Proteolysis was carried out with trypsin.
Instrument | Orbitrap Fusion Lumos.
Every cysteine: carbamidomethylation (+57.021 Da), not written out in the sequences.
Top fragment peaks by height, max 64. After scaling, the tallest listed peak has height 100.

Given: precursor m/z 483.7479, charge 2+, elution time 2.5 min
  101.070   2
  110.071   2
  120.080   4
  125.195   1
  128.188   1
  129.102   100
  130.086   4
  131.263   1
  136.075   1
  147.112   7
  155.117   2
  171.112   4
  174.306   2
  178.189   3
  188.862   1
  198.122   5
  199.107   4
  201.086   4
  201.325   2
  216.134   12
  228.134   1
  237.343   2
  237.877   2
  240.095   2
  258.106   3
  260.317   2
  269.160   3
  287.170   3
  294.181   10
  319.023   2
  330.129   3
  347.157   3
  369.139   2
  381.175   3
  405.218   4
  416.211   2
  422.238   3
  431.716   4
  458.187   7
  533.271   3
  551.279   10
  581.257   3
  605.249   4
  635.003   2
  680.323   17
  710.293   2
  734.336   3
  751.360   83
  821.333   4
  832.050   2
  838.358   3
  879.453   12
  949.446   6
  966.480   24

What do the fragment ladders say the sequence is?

The precursor's neutral mass is 965.481 Da, given m/z 483.7479 and charge 2+.

The y ions, taken from the C-terminus, build up from water plus a proton (19.018):
y1 147.112: +128.094 = K
y2 294.181: +147.069 = F
y3 422.238: +128.057 = Q
y4 551.279: +129.041 = E
y5 680.323: +129.044 = E
y6 751.360: +71.037 = A
y7 879.453: +128.093 = K
MH+ - last y ion: 87.04 = S

b ladder, starting at 1.007 for a proton, read from the N-terminus:
b2 216.134: +215.127 = maybe K + S; order not shown
b3 287.170: +71.036 = A
b4 416.211: +129.041 = E

Matched peptide: SKAEEQFK. Calculated mass: 965.482 Da.

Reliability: very strong
Marked peaks: imm. Q = 101.070, imm. F = 120.080, y1-H2O = 129.102, y1-NH3 = 130.086, y1 = 147.112, b2-H2O = 198.122, b2-NH3 = 199.107, int AE = 201.086, b2 = 216.134, int EQ-H2O = 240.095, int EQ = 258.106, b3-H2O = 269.160, b3 = 287.170, y2 = 294.181, int AEE = 330.129, b4 = 416.211, y3 = 422.238, y7-NH3++ = 431.716, int AEEQ = 458.187, y4-H2O = 533.271, y4 = 551.279, y5 = 680.323, y6-NH3 = 734.336, y6 = 751.360, y7 = 879.453, parent = 966.480